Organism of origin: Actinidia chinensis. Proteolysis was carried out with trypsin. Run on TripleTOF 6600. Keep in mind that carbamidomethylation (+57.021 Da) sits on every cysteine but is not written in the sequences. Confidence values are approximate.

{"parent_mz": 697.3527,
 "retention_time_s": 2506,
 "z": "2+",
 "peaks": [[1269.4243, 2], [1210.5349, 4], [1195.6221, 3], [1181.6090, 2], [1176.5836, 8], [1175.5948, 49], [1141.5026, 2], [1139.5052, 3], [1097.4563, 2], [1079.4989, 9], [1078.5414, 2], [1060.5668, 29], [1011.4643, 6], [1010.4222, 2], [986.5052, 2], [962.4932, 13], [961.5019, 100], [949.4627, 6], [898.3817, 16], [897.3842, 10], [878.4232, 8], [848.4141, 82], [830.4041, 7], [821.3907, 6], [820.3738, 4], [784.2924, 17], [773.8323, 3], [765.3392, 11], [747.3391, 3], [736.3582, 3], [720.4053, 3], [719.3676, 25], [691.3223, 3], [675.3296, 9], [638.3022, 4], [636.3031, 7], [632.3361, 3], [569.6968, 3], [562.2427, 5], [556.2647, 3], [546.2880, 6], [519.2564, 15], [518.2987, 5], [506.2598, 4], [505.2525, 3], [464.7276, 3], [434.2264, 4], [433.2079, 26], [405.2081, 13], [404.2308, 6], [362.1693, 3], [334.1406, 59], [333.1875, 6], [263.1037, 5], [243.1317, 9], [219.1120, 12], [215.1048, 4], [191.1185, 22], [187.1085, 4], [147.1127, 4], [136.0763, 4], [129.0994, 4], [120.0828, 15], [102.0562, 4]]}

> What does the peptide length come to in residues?
The peptide is 12 residues long.

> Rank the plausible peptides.
AFDVIESLDAWK (0.99)

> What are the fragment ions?
y1 at 147.1127 | y2 at 333.1875 | y3 at 404.2308 | y4 at 519.2564 | y5 at 632.3361 | y6 at 719.3676 | y7 at 848.4141 | y8 at 961.5019 | y9 at 1060.5668 | y10 at 1175.5948 | b2 at 219.1120 | b3 at 334.1406 | b4 at 433.2079 | b5 at 546.2880 | b6 at 675.3296 | y7-H2O at 830.4041 | a2 at 191.1185 | a5 at 518.2987 | int(IE) at 243.1317 | int(FD) at 263.1037 | int(FDV) at 362.1693 | immonium E at 102.0562 | immonium F at 120.0828
Probably mixed in: VHCEEELIEAIEMATGEK (3+), giving y4 at 434.2264 | y6 at 636.3031 | y7 at 765.3392 | b6 at 784.2924 | y8 at 878.4232 | y9 at 949.4627 | b9 at 1139.5052 | b10 at 1210.5349